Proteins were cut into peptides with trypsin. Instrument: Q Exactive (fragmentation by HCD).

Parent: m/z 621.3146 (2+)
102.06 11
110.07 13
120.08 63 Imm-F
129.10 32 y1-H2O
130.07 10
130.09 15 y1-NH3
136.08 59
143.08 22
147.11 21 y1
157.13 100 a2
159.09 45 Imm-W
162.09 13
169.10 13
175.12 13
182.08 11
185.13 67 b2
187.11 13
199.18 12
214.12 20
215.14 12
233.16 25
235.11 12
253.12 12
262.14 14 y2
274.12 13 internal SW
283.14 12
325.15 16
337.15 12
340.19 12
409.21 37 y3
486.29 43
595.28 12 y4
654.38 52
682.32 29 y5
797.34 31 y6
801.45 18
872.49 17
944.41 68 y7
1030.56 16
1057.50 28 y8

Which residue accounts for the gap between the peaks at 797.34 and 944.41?
A residue mass of 147.07, that of phenylalanine (F), matches the observed gap of 147.07.

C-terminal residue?
Lysine (K)

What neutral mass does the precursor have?
Taking the proton mass 1.00728 off the m/z and then multiplying by 2 gives 1240.615 Da.

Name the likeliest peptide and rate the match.
1) ALIFDSWFDK | 0.99

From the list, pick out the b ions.
b2.